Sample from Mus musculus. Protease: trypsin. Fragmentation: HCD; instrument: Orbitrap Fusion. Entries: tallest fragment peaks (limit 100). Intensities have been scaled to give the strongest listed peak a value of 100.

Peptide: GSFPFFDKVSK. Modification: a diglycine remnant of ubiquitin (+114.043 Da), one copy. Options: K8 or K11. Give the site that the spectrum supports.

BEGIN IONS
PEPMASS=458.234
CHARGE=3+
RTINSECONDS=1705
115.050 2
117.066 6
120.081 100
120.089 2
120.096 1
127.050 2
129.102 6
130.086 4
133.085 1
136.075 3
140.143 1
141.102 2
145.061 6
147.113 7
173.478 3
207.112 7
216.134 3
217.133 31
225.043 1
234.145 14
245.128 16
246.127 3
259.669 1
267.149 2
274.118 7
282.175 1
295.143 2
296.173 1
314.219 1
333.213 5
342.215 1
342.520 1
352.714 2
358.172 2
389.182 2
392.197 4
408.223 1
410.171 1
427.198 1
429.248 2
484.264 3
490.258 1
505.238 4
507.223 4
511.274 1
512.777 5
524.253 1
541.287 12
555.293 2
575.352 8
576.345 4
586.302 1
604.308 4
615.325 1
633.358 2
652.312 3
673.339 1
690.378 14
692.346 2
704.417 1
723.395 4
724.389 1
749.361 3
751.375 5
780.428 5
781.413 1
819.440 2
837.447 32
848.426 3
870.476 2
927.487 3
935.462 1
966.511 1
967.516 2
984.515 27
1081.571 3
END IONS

Supporting ion data: y1 at 147.113, y2 at 234.145 and y3 at 333.213. Fit: K8, not K11. The modification is on K8: GSFPFFDK[+114.0429]VSK.

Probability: 99%
Marked peaks: 117.066 (a2), 120.081 (imm F), 127.050 (b2-H2O), 129.102 (y1-H2O), 130.086 (y1-NH3), 145.061 (b2), 147.113 (y1), 216.134 (y2-H2O), 217.133 (int FP-CO), 234.145 (y2), 245.128 (int FP), 267.149 (int FF-CO), 274.118 (b3-H2O), 295.143 (int FF), 314.219 (int K[+114.0429]V-CO), 333.213 (y3), 342.215 (int K[+114.0429]V), 358.172 (int DK[+114.0429]), 389.182 (b4), 392.197 (int FPF), 410.171 (int FFD), 429.248 (int K[+114.0429]VS), 505.238 (int FDK[+114.0429]), 507.223 (int PFFD), 541.287 (y8++), 575.352 (y4), 604.308 (int FDK[+114.0429]V), 652.312 (int FFDK[+114.0429]), 690.378 (y5), 749.361 (int PFFDK[+114.0429]), 819.440 (y6-H2O), 837.447 (y6), 848.426 (int PFFDK[+114.0429]V), 966.511 (y7-H2O), 984.515 (y7), 1081.571 (y8)